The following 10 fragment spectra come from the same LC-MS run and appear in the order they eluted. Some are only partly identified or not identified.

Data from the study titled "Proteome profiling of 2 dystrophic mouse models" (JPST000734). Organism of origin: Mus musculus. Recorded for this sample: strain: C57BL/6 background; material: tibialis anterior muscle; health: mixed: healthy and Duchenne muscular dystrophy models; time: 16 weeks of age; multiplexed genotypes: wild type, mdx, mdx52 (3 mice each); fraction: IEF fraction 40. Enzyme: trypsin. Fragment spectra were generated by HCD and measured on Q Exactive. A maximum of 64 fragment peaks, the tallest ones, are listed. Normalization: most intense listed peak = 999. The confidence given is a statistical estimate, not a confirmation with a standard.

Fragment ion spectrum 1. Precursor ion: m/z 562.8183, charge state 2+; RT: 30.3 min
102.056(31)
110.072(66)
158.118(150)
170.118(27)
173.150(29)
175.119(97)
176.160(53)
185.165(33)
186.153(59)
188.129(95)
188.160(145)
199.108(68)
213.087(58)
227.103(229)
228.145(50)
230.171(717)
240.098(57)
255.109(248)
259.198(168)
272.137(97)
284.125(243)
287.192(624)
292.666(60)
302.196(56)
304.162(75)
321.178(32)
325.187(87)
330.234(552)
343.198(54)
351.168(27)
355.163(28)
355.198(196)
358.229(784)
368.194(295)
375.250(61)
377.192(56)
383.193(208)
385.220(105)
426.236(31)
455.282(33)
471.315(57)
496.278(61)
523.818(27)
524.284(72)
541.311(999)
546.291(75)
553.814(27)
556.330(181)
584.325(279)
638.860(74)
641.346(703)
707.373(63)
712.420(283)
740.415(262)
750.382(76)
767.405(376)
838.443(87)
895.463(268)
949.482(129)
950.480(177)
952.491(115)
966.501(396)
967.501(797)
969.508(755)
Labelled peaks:
175.119 y1 +R
272.137 y2 +D[-18.0106]
385.220 y3 +I
541.311 y5 +GV
767.405 y7 +PE
838.443 y8 +A
287.192 b1 +[+229.1629]-G
358.229 b2 +A
455.282 b3 +P
584.325 b4 +E
641.346 b5 +G
740.415 b6 +V
255.109 y2-NH3
368.194 y3-NH3
524.284 y5-NH3
750.382 y7-NH3
259.198 a1
330.234 a2
556.330 a4
712.420 a6
553.814 precursor-H2O++
199.108 internal PE-CO
227.103 internal PE
284.125 internal PEG
355.163 internal APEG
383.193 internal PEGV
496.278 internal PEGVI
102.056 Imm-E
230.171 cleaved tag
Call: [+229.1629]-GAPEGVID[-18.0106]R
ID confidence: high, 90%
Close rivals: n/a
Modified residues: a TMT 6/10/11-plex tag on the N-terminus and dehydration on D8; Precursor error: +2.8 ppm; Bonds covered: 8 of 8; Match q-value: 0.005; Order not fixed by the main ion series: none

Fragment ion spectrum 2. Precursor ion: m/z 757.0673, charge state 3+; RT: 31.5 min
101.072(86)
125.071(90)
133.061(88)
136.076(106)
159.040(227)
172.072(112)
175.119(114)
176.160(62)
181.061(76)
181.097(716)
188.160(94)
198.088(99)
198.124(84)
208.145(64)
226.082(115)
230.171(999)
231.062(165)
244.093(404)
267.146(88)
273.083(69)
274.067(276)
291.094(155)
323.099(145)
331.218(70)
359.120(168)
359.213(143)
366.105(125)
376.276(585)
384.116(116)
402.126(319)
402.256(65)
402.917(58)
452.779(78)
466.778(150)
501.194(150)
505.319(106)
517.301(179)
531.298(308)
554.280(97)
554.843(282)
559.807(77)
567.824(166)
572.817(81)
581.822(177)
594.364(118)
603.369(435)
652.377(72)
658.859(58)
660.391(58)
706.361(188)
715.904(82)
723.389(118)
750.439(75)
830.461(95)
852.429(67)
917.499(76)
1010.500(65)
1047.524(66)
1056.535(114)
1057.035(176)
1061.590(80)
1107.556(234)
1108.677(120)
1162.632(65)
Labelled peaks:
376.276 y1 +K[+229.1629]
505.319 y2 +E
723.389 y3 +W[+31.9898]
852.429 y4 +E
1010.500 y6 +GT
1107.556 y7 +P
554.280 y7++
359.213 b1 +[+229.1629]-E
402.256 b3++ +SK[+229.1629]
466.778 b4++ +E
1061.590 b5 +E
531.298 b5++
1162.632 b6 +T
581.822 b6++
658.859 b8++ +PG
706.361 y3-NH3
572.817 b6-H2O++
331.218 a1
230.171 cleaved tag
Call: [+229.1629]-ESK[+229.1629]EETPGTEW[+31.9898]EK[+229.1629]
ID confidence: high, 90%
Close rivals: n/a
Modified residues: a TMT 6/10/11-plex tag on the N-terminus, a TMT 6/10/11-plex tag on K3, dioxidation on W11 and a TMT 6/10/11-plex tag on K13; Precursor error: +3.1 ppm; Bonds covered: 11 of 12; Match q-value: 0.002; Taxon: Mus musculus; Order not fixed by the main ion series: S2-K3

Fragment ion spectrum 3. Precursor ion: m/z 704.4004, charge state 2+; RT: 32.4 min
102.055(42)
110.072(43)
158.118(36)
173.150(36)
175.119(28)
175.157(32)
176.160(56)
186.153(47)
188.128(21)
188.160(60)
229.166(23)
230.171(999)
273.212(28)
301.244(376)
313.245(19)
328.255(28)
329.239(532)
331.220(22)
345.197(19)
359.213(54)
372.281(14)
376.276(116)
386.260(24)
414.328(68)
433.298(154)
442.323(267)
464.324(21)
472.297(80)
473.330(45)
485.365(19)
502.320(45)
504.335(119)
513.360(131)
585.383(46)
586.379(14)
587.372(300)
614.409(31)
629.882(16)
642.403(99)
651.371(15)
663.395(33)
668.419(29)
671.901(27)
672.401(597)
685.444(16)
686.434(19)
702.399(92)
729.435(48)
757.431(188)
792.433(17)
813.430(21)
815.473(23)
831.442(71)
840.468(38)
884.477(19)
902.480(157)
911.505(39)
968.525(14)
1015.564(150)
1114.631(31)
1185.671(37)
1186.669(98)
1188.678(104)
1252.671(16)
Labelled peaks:
376.276 y1 +K[+229.1629]
433.298 y2 +G
504.335 y3 +A
651.371 y4 +M[+15.9949]
329.239 b1 +[+229.1629]-V
442.323 b2 +I
513.360 b3 +A
642.403 b4 +E
757.431 b5 +N[+0.9840]
587.372 y4-CH4SO
702.399 y5-CH4SO
831.442 y6-CH4SO
902.480 y7-CH4SO
1015.564 y8-CH4SO
840.468 b6-CH4SO
911.505 b7-CH4SO
968.525 b8-CH4SO
301.244 a1
414.328 a2
485.365 a3
614.409 a4
729.435 a5
672.401 precursor-CH4SO++
102.055 Imm-E
230.171 cleaved tag
Call: [+229.1629]-VIAEN[+0.9840]M[+15.9949]AGK[+229.1629]
ID confidence: very high, 99%
Close rivals: n/a
Modified residues: a TMT 6/10/11-plex tag on the N-terminus, deamidation on N5, oxidation on M6 and a TMT 6/10/11-plex tag on K9; Precursor error: +1.2 ppm; Bonds covered: 8 of 8; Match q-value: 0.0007; Taxon: Mus musculus; Order not fixed by the main ion series: none

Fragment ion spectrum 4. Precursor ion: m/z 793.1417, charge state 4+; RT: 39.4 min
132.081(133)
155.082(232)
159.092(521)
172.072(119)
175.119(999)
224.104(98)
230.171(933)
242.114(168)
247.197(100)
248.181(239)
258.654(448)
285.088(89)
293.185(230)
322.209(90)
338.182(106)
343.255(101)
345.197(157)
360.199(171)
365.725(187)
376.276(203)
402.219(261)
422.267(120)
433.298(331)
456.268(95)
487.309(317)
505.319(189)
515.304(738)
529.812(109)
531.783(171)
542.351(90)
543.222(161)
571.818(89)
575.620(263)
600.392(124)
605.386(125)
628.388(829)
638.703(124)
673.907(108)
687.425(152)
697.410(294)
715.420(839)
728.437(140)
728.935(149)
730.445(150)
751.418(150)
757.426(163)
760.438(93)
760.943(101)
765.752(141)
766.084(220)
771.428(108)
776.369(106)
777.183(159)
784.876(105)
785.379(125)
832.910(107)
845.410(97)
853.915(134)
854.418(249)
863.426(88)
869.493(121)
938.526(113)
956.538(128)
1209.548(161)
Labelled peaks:
175.119 y1 +R
258.654 y5++
575.620 y18+++
345.197 b1 +[+229.1629]-D
402.219 b2 +G
515.304 b3 +L
628.388 b4 +L
715.420 b5 +S
869.493 b7 +PG
853.915 y18-H2O++
854.418 y18-NH3++
697.410 b5-H2O
487.309 a3
600.392 a4
687.425 a5
155.082 internal PG
224.104 internal SPG-H2O
242.114 internal SPG
543.222 internal PGSWN[+0.9840]
159.092 Imm-W
230.171 cleaved tag
Call: [+229.1629]-DGLLSPGSWN[+0.9840]GEPGGEGSRPATPSDGAGRR with an M+2 precursor
ID confidence: high, 85%
Close rivals: n/a
Modified residues: a TMT 6/10/11-plex tag on the N-terminus and deamidation on N10; Bonds covered: 9 of 29; Taxon: Mus musculus; Order not fixed by the main ion series: P6-G7, S8-E12, P13-D25, G26-R29

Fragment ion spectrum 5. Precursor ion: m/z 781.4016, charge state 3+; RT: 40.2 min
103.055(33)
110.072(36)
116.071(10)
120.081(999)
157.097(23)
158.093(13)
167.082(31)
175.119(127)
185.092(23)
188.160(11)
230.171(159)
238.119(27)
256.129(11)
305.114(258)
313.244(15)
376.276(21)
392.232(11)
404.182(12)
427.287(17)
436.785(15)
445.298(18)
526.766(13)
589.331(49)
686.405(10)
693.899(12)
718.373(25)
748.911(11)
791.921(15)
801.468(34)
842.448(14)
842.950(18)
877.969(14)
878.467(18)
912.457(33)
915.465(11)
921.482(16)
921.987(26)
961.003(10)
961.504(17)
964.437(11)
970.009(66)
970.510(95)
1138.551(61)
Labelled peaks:
175.119 y1 +R
589.331 y5
718.373 y6 +E
912.457 y8 +GH
1138.551 y10 +PE
158.093 y1-NH3
157.097 internal PS-CO
167.082 internal PS-H2O
185.092 internal PS
238.119 internal PSA-H2O
256.129 internal PSA
110.072 Imm-H
120.081 Imm-F
230.171 cleaved tag
Call: [+229.1629]-GFVPSATSK[+100.0160]PEGHESLVDR
ID confidence: low, 40%
Close rivals: n/a

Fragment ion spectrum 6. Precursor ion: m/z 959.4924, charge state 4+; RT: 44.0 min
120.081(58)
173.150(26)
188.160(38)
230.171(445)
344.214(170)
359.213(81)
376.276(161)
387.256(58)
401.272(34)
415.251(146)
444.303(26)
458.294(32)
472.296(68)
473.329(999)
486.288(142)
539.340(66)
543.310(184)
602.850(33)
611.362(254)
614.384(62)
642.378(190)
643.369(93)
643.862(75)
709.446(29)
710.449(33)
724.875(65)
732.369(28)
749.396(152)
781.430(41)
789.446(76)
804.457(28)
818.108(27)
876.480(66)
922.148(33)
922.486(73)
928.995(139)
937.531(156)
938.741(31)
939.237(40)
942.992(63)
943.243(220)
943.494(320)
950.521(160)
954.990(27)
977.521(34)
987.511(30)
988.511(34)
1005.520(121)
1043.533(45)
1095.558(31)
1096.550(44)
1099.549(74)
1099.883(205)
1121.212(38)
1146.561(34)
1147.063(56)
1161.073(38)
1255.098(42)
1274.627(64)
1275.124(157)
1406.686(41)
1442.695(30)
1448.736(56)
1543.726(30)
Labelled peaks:
376.276 y1 +K[+229.1629]
473.329 y2 +P
344.214 b1 +[+229.1629]-N
415.251 b2 +A
486.288 b3 +A
543.310 b4 +G
642.378 b5 +V
789.446 b6 +F
876.480 b7 +S
1005.520 b8 +E
1274.627 b23++
987.511 b8-H2O
387.256 a2
458.294 a3
614.384 a5
977.521 a8
942.992 precursor-CH4SO++++
120.081 Imm-F
230.171 cleaved tag
943.243 precursor-CH4SO++++ iso1
943.494 precursor-CH4SO++++ iso2
988.511 b8-H2O iso1
1275.124 b23++ iso1
Call: [+229.1629]-NAAGVFSEPSESTGAITARDEVEPPRISM[+15.9949]DPK[+229.1629] with an M+2 precursor
ID confidence: moderate, 75%
Close rivals: [+229.1629]-NAAGVFSEPSESTGAITARDEVEP[+15.9949]PRISMDPK[+229.1629] with an M+2 precursor (very low, 10%); [+229.1629]-NAAGVFSEPSESTGAITARDEVEPP[+15.9949]RISMDPK[+229.1629] with an M+2 precursor (very low, 10%)
Taxon: Mus musculus

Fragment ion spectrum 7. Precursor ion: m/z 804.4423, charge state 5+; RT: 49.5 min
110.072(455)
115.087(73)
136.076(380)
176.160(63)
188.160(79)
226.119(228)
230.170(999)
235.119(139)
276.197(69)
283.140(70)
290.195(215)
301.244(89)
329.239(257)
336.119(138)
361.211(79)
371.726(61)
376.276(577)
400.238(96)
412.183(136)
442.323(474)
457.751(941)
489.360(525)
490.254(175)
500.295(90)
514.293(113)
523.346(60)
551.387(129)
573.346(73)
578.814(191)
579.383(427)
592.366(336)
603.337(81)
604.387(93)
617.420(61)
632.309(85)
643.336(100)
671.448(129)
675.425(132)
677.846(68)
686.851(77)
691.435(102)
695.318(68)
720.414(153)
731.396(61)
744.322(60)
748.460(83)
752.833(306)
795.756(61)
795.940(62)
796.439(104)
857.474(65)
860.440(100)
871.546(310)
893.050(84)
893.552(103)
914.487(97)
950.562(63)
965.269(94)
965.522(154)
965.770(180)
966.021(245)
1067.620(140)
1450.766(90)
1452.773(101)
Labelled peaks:
376.276 y1 +K[+229.1629]
489.360 y2 +I
604.387 y3 +D
675.425 y4 +A
871.546 y6 +PV
671.448 y8++ +K[+229.1629]L
893.050 y12++
950.562 y13++ +D
1067.620 y15++ +PH
329.239 b1 +[+229.1629]-V
442.323 b2 +L
579.383 b3 +H
290.195 b3++
371.726 b4++ +Y
400.238 b5++ +G
914.487 b6 +D
457.751 b6++
514.293 b7++ +L
578.814 b8++ +E
643.336 b9++ +E
686.851 b10++ +S
677.846 b10-H2O++
301.244 a1
551.387 a3
226.119 internal PQ
235.119 internal PH
283.140 internal PQG
336.119 internal YGD
412.183 internal PQGE
110.072 Imm-H
136.076 Imm-Y
230.170 cleaved tag
893.552 y12++ iso1
Call: [+229.1629]-VLHYGDLEESPQGEVPHDSLQDK[+229.1629]LPVADIK[+229.1629] with an M+2 precursor
ID confidence: very high, 98%
Close rivals: n/a
Modified residues: a TMT 6/10/11-plex tag on the N-terminus, a TMT 6/10/11-plex tag on K23 and a TMT 6/10/11-plex tag on K30; Bonds covered: 19 of 29; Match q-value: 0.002; Taxon: Mus musculus; Order not fixed by the main ion series: P11-V15, P16-H17, S19-D22, K23-L24, P25-V26

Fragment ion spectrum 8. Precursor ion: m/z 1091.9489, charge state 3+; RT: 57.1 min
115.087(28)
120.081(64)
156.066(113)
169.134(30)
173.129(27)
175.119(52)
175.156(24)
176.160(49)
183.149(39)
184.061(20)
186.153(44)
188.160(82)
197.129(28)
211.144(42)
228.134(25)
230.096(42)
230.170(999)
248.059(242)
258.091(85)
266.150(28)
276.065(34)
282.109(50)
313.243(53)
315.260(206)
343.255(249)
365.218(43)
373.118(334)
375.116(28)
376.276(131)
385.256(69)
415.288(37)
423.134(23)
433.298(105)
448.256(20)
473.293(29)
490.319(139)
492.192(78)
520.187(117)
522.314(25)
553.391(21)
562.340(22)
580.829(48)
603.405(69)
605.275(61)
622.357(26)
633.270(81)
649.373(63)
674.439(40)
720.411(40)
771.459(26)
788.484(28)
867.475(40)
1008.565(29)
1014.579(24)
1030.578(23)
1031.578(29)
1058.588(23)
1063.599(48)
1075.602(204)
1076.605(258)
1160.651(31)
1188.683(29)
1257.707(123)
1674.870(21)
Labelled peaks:
376.276 y1 +K[+229.1629]
433.298 y2 +G
562.340 y3 +E
649.373 y4 +S
720.411 y5 +A
867.475 y6 +F
1063.599 y8 +PV
1160.651 y9 +P
580.829 y9++
1257.707 y10 +P
1014.579 y15++
343.255 b1 +[+229.1629]-I
553.391 b3 +PL
1030.578 b7
415.288 y2-H2O
315.260 a1
120.081 Imm-F
230.170 cleaved tag
1031.578 b7 iso1
Call: [+229.1629]-IPLFNTDVDNLEGK[+229.1629]PPPVFASEGK[+229.1629] with an M+2 precursor
ID confidence: very high, 98%
Close rivals: n/a
Modified residues: a TMT 6/10/11-plex tag on the N-terminus, a TMT 6/10/11-plex tag on K14 and a TMT 6/10/11-plex tag on K24; Bonds covered: 13 of 23; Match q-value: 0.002; Taxon: Mus musculus; Order not fixed by the main ion series: P2-L3, F4-D7, V8-D9, N10-K14, P17-V18

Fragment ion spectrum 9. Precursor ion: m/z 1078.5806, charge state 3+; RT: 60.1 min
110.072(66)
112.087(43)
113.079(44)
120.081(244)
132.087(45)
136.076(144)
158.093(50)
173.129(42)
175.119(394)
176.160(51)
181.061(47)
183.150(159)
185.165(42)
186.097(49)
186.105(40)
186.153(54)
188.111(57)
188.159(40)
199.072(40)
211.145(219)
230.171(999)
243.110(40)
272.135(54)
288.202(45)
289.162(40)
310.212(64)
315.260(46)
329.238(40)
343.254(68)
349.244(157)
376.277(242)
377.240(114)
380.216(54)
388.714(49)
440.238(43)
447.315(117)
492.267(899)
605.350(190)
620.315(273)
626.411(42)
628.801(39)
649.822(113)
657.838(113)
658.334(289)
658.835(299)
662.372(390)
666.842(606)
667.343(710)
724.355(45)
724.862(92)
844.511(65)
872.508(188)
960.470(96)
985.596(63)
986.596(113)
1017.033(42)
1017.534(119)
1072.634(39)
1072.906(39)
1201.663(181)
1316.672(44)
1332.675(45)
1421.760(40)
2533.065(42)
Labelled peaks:
175.119 y1 +R
289.162 y2 +N
620.315 y5 +PSF
388.714 y6++ +R
1332.675 y11
666.842 y11++
724.355 y12++ +N[+0.9840]
1017.033 y17++
377.240 b1 +[+229.1629]-F
492.267 b2 +D
605.350 b3 +L
662.372 b4 +G
872.508 b6 +PL
985.596 b7 +L
1072.634 b8 +S
1201.663 b9 +E
158.093 y1-NH3
272.135 y2-NH3
960.470 y8-NH3
657.838 y11-H2O++
658.334 y11-NH3++
349.244 a1
844.511 a6
1072.906 precursor-NH3+++
183.150 internal PL-CO
211.145 internal PL
243.110 internal QN
310.212 internal PLV
112.087 Imm-R-NH3
120.081 Imm-F
136.076 Imm-Y
230.171 cleaved tag
658.835 y11-NH3++ iso1
667.343 y11++ iso1
Call: [+229.1629]-FDLGPLLSEPLVLYN[+0.9840]QNLSNRPSFNR
ID confidence: high, 90%
Close rivals: n/a
Modified residues: a TMT 6/10/11-plex tag on the N-terminus and deamidation on N15; Precursor error: +3.6 ppm; Bonds covered: 14 of 25; Taxon: Mus musculus; Order not fixed by the main ion series: P5-L6, P10-Y14, Q16-N20, P22-F24

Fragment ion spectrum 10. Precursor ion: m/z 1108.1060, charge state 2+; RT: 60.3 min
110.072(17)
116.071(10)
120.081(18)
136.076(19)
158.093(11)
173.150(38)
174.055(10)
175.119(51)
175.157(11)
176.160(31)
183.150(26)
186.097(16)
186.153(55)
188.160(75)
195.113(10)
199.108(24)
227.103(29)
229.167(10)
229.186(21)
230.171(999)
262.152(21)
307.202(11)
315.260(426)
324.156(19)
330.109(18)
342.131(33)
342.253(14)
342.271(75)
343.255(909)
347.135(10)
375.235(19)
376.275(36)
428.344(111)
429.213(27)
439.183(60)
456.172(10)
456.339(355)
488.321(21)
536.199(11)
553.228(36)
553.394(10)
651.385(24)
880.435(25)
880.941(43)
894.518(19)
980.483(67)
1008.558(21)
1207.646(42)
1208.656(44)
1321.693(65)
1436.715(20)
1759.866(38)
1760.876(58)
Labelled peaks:
175.119 y1 +R
262.152 y2 +S
375.235 y3 +L
488.321 y4 +L
651.385 y5 +Y
1207.646 y9
1321.693 y10 +N
1436.715 y11 +D
1759.866 y14 +PPE
880.435 y14++
343.255 b1 +[+229.1629]-L
456.339 b2 +L
553.394 b3 +P
894.518 b6 +PED
1008.558 b7 +N
158.093 y1-NH3
980.483 y7-NH3
315.260 a1
428.344 a2
195.113 internal PP
199.108 internal PE-CO
227.103 internal PE
324.156 internal PPE
342.131 internal PED
347.135 internal W[+31.9898]Q
429.213 internal PLW[+31.9898]
439.183 internal PPED
456.172 internal PEDN
553.228 internal PPEDN
136.076 Imm-Y
230.171 cleaved tag
880.941 y14++ iso1
1208.656 y9 iso1
1760.876 y14 iso1
Call: [+229.1629]-LLPPEDNPLW[+31.9898]QYLLSR
ID confidence: high, 85%
Close rivals: n/a
Modified residues: a TMT 6/10/11-plex tag on the N-terminus and dioxidation on W10; Precursor error: +3.9 ppm; Bonds covered: 11 of 15; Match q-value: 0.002; Taxon: Mus musculus; Order not fixed by the main ion series: P4-E5, P8-Q11